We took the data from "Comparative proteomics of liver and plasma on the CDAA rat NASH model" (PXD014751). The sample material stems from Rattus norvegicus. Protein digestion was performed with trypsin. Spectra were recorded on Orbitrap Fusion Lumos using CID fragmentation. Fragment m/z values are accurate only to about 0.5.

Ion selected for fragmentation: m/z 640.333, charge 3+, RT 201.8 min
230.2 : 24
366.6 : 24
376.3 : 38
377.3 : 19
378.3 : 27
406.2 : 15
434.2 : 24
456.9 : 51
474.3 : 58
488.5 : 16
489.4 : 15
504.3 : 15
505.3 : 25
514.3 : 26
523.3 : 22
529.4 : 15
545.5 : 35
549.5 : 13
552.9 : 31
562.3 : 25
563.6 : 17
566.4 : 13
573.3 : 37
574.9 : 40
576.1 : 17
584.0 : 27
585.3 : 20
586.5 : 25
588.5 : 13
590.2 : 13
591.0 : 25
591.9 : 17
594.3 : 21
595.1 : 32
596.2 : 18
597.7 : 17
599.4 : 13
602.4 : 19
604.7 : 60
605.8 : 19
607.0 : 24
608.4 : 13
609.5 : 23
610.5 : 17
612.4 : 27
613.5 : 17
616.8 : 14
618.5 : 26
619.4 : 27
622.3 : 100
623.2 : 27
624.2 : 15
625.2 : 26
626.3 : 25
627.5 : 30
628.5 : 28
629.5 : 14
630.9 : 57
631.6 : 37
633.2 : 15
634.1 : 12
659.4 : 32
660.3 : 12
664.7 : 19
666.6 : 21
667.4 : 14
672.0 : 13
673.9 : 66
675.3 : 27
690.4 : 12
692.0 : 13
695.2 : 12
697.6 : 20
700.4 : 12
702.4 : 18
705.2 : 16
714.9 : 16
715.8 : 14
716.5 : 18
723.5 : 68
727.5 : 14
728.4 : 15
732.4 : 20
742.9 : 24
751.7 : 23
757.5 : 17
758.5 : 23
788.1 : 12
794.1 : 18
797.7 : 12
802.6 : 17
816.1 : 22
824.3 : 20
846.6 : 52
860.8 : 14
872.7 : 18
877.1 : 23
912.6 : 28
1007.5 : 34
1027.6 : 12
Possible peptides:
1. [+229.1629]-AFNLGC[+57.0215]DPLEVGELR, 0.99
Calculated mass: 1917.9821 Da
Share of listed intensity explained: 23%
Bonds covered: 9 of 14
Source protein: Peroxisomal ATPase PEX6 (Pex6, P54777)
Position in protein: 278-292
Protein's organism: Rattus norvegicus
Specificity: one end was not made by the enzyme
Fragment annotation:
y_4 474.3
y_5 +V 573.3
y_6 +E 702.4
y_8 +PL 912.6
y_8(2+) 456.9
y_9 +D 1027.6
y_9(2+) 514.3
y_10(2+) +C[+57.0215] 594.3
b_3 +[+229.1629]-AFN 562.3
b_4 +L 675.3
b_5 +G 732.4
b_7 +C[+57.0215]D 1007.5
b_7(2+) 504.3
b_8(2+) +P 552.9
b_9(2+) +L 609.5
b_10(2+) +E 673.9
b_11(2+) +V 723.5